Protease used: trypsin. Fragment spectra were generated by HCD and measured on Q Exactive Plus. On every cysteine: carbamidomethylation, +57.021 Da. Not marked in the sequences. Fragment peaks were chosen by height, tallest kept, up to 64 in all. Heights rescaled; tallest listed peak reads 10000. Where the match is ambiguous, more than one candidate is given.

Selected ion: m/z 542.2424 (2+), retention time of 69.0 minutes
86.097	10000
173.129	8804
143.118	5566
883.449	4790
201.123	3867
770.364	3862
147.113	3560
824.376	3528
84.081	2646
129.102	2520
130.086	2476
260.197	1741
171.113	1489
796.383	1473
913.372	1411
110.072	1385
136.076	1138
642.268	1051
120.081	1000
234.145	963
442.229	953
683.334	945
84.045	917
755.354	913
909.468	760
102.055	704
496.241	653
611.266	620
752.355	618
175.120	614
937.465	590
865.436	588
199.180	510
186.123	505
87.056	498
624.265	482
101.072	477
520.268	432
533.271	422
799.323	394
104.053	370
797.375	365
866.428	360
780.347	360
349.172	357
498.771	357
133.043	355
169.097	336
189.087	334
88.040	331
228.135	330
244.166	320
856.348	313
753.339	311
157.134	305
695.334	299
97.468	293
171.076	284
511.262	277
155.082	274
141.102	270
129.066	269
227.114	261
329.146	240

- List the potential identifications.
  GLGGGMDFDSK
Certainty: 0.99

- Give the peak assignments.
  - 86.097: imm. L/I
- 143.118: a2+
- 147.113: y1+
- 84.081: imm. K-NH3
- 129.102: y1-H2O+
- 130.086: y1-NH3+
- 171.113: b2+
- 913.372: y9+
- 120.081: imm. F
- 234.145: y2+
- 496.241: y4+
- 611.266: y5+
- 799.323: y7+
- 104.053: imm. M
- 349.172: y3+
- 88.040: imm. D
- 228.135: b3+
- 856.348: y8+

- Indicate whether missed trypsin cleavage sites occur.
  There are none.

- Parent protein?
  NAD-dependent protein deacetylase sirtuin-2 (Sirt2, Q8VDQ8), residues 302 to 312.

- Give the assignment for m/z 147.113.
  The ion observed at m/z 147.113 is y1+. It represents the last residue (K), charge 1+.